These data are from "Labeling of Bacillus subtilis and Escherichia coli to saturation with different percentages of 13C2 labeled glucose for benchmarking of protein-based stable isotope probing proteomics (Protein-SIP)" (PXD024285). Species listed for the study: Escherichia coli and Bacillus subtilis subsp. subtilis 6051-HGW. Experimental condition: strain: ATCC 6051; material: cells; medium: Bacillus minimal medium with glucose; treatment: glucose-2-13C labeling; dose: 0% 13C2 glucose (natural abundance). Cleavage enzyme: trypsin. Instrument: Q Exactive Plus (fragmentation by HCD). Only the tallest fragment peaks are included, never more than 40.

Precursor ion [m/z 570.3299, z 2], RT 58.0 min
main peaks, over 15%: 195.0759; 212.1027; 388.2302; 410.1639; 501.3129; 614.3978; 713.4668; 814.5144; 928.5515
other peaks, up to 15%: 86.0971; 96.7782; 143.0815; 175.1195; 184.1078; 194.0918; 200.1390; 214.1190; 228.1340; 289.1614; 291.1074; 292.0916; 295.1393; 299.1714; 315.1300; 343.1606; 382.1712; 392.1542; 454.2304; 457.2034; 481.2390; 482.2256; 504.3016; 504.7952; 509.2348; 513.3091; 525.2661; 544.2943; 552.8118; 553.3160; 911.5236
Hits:
1. NPNTVILVNR, 0.99
Modified residues: none | Formula: C49H86N16O15 | Calculated monoisotopic mass: 1138.6459 Da | Mass error: -0.5 ppm | Matched intensity: 72% | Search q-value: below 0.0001 | Protein: Amidase enhancer (lytB, Q02113) | Residues: 84-93 | Taxon: Bacillus subtilis
Assigned peaks:
imm(L/I): 86.0971
y1: 175.1195
a2: 184.1078
b2-H2O: 194.0918
b2-NH3: 195.0759
b2: 212.1027
internal VN: 214.1190
y2: 289.1614
y3: 388.2302
b4-NH3: 410.1639
y4: 501.3129
y9-H2O++: 504.3016
y9-NH3++: 504.7952
b5-NH3: 509.2348
y9++: 513.3091
y5: 614.3978
y6: 713.4668
y7: 814.5144
y8-NH3: 911.5236
y8: 928.5515